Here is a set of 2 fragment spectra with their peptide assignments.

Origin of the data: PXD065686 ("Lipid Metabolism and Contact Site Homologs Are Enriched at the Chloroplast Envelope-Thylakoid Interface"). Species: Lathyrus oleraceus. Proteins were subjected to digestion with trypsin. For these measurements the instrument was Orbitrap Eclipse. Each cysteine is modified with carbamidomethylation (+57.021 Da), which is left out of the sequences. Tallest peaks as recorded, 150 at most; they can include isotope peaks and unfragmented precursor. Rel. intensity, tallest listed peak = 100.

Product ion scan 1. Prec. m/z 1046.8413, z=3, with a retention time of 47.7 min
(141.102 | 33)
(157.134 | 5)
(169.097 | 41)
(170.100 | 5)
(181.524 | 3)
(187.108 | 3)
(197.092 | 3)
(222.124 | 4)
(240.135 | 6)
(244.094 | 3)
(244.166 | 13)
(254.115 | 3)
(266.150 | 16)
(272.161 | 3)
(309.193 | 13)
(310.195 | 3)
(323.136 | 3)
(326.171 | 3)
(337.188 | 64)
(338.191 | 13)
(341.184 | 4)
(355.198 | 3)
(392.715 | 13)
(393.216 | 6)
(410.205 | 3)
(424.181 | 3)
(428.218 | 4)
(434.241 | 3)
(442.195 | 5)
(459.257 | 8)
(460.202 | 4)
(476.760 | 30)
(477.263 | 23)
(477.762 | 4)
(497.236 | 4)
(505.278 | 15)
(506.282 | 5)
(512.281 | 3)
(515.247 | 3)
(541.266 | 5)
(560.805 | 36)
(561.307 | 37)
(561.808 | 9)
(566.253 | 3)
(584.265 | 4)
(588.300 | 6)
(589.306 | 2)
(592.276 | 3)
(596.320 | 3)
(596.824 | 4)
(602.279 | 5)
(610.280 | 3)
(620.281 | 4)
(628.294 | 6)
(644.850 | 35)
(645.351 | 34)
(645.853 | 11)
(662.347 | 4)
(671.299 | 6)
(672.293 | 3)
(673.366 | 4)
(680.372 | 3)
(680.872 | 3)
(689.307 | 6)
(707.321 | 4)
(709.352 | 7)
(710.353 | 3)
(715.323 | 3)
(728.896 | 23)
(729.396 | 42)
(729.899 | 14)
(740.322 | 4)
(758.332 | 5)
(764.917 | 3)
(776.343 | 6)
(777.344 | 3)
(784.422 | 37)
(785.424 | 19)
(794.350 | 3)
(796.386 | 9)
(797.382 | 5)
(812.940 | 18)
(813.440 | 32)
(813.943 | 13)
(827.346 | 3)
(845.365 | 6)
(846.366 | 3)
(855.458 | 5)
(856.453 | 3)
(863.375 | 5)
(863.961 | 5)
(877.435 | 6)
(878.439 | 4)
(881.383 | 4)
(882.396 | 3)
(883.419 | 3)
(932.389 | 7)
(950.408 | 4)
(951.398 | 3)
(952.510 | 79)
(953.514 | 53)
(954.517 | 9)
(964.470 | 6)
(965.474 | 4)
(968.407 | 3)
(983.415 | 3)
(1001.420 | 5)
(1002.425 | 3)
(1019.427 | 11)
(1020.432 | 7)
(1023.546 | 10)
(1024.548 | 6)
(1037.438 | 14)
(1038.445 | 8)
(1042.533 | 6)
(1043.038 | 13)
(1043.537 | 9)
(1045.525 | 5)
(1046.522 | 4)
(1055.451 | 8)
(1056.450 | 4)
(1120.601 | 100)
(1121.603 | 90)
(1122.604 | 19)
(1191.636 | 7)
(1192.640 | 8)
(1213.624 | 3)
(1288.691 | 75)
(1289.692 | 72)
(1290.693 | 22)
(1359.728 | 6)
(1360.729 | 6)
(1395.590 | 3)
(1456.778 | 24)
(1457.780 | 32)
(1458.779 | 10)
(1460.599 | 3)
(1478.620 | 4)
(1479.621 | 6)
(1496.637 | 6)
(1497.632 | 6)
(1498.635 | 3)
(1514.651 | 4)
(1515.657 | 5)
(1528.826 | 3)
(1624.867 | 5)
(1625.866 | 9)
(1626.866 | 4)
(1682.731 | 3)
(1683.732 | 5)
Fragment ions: 141.10 [internal PA-CO]; 157.13 [a2]; 169.10 [internal PA]; 170.10 [internal PA isotope]; 240.14 [internal APA]; 244.17 [y2]; 266.15 [internal PAP]; 272.16 [b3]; 326.17 [internal PVE]; 337.19 [internal PAPA]; 338.19 [internal PAPA isotope]; 341.18 [b4-H2O]; 355.20 [y3-NH3]; 392.72 [y7 2+]; 393.22 [y7 2+ isotope]; 428.22 [b5-H2O]; 434.24 [internal PAPAP]; 442.20 [internal ESQP]; 459.26 [y4]; 460.20 [internal PSSST]; 476.76 [y9 2+]; 477.26 [y9 2+ isotope]; 477.76 [y9 2+ 2nd isotope]; 505.28 [internal PAPAPA]; 506.28 [internal PAPAPA isotope]; 512.28 [y10 2+]; 515.25 [b6-H2O]; 541.27 [internal PVESQ]; 560.81 [y11 2+]; 561.31 [y11 2+ isotope]; 561.81 [y11 2+ 2nd isotope]; 588.30 [y5]; 589.31 [y5 isotope]; 596.32 [y12 2+]; 596.82 [y12 2+ isotope]; 602.28 [b7-H2O]; 620.28 [b7]; 644.85 [y13 2+]; 645.35 [y13 2+ isotope]; 645.85 [y13 2+ 2nd isotope]; 680.37 [y14 2+]; 680.87 [y14 2+ isotope]; 689.31 [b8-H2O]; 707.32 [b8]; 728.90 [y15 2+]; 776.34 [b9-H2O]; 777.34 [b9-H2O isotope]; 784.42 [y7]; 785.42 [y7 isotope]; 794.35 [b9]; 812.94 [y17 2+]; 813.44 [y17 2+ isotope]; 813.94 [y17 2+ 2nd isotope]; 855.46 [y8]; 863.38 [b10-H2O]; 881.38 [b10]; 950.41 [b11-H2O]; 952.51 [y9]; 953.51 [y9 isotope]; 954.52 [y9 2nd isotope]; 968.41 [b11]; 1023.55 [y10]; 1024.55 [y10 isotope]; 1037.44 [b12-H2O]; 1038.45 [b12-H2O isotope]; 1042.53 [y22 2+]; 1043.04 [y22 2+ isotope]; 1043.54 [y22 2+ 2nd isotope]; 1055.45 [b12]; 1056.45 [b12 isotope]; 1120.60 [y11]; 1121.60 [y11 isotope]; 1122.60 [y11 2nd isotope]; 1191.64 [y12]; 1192.64 [y12 isotope]; 1288.69 [y13]; 1289.69 [y13 isotope]; 1290.69 [y13 2nd isotope]; 1359.73 [y14]; 1360.73 [y14 isotope]; 1395.59 [b16-H2O]; 1456.78 [y15]; 1457.78 [y15 isotope]; 1458.78 [y15 2nd isotope]; 1496.64 [b17-H2O]; 1497.63 [b17-H2O isotope]; 1498.64 [b17-H2O 2nd isotope]; 1514.65 [b17]; 1515.66 [b17 isotope]; 1624.87 [y17]; 1625.87 [y17 isotope]; 1626.87 [y17 2nd isotope]; 1682.73 [b19]; 1683.73 [b19 isotope]
Putative peptide: ALSSSSSSSSSSPSSSTPAPAPAPAPAPVESQPK
Est. probability: 0.99
Other contenders: -
Matched intensity: 84%
From protein: Dihydrolipoamide acetyltransferase component of pyruvate dehydrogenase complex (KIW84_065047, A0A9D5A927)
Residues whose order the peaks leave open: A1-S3, P13-T17, P18-A19, P28-V29, S31-Q32, P33-K34

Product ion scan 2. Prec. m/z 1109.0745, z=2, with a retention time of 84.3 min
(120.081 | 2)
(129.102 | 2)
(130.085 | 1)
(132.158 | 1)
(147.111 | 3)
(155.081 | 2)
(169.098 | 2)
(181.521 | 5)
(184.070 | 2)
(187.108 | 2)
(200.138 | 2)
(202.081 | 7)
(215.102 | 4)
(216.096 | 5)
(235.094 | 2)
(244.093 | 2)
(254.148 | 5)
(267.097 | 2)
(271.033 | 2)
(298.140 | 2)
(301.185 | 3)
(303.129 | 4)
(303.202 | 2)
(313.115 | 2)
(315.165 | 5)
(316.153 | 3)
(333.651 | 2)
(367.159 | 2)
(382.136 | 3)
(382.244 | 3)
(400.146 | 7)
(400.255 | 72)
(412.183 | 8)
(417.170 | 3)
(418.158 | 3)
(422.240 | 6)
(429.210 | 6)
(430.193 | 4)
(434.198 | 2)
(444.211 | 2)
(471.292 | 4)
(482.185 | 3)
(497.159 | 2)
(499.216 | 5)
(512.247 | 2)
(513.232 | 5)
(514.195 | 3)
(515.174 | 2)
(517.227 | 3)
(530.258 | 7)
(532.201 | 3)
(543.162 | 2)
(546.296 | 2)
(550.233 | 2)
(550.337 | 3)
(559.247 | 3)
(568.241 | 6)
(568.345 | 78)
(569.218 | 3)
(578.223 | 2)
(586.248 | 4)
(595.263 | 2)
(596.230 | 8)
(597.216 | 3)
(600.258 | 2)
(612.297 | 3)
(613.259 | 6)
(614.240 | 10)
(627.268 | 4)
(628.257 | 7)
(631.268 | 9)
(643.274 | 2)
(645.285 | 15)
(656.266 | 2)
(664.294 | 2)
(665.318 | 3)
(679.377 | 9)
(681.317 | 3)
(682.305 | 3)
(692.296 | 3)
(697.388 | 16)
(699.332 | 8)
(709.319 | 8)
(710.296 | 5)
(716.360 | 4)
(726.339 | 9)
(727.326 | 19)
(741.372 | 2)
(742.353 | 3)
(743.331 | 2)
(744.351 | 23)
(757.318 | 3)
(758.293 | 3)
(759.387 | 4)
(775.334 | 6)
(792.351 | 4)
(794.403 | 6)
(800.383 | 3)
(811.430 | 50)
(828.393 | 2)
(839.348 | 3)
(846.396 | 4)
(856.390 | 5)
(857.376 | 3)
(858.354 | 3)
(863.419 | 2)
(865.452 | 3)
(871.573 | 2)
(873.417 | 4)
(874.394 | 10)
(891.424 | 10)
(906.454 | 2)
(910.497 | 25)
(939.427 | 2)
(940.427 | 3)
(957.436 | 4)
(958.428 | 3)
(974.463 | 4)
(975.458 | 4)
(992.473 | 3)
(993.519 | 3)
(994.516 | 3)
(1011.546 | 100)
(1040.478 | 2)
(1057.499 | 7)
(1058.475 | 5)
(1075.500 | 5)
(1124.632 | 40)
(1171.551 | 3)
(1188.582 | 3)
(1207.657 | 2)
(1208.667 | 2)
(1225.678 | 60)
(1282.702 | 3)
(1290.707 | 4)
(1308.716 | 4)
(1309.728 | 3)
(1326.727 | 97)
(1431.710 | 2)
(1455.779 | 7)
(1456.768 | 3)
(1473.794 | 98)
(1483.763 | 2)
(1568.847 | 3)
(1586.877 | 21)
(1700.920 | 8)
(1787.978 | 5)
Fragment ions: 120.08 [imm. F]; 129.10 [y1-H2O]; 130.09 [y1-NH3]; 147.11 [y1]; 155.08 [internal PG]; 169.10 [internal PA]; 184.07 [internal NS-H2O]; 187.11 [a2]; 202.08 [internal NS]; 215.10 [b2]; 216.10 [internal TN]; 244.09 [internal NE]; 254.15 [internal PGV]; 298.14 [b3-H2O]; 303.13 [internal TNS]; 303.20 [y3]; 315.17 [internal SNL]; 316.15 [b3]; 382.24 [y4-H2O]; 400.26 [y4]; 412.18 [b4-H2O]; 417.17 [internal TNSN]; 418.16 [internal DTNS]; 422.24 [internal PAPGV]; 429.21 [internal NSNL]; 430.19 [b4]; 444.21 [internal TVNE]; 471.29 [y5]; 499.22 [b5-H2O]; 517.23 [b5]; 568.35 [y6]; 613.26 [b6-H2O]; 614.24 [b6-NH3]; 631.27 [b6]; 679.38 [y7-H2O]; 697.39 [y7]; 716.36 [a7]; 726.34 [b7-H2O]; 727.33 [b7-NH3]; 744.35 [b7]; 794.40 [y8-NH3]; 811.43 [y8]; 873.42 [b8-H2O]; 874.39 [b8-NH3]; 891.42 [b8]; 910.50 [y9]; 974.46 [b9-H2O]; 975.46 [b9-H2O isotope]; 992.47 [b9]; 1011.55 [y10]; 1075.50 [b10-H2O]; 1124.63 [y11]; 1188.58 [b11-H2O]; 1207.66 [y12-H2O]; 1208.67 [y12-H2O isotope]; 1225.68 [y12]; 1308.72 [y13-H2O]; 1309.73 [y13-H2O isotope]; 1326.73 [y13]; 1455.78 [y14-H2O]; 1473.79 [y14]; 1586.88 [y15]; 1700.92 [y16]
Putative peptide: VDTNSNLFTTITVNEPAPGVK
Est. probability: 0.99
Other contenders: -
Matched intensity: 77%
From protein: Outer plastidial membrane protein porin (POR1, P42054)
Residues whose order the peaks leave open: V1-D2, G19-V20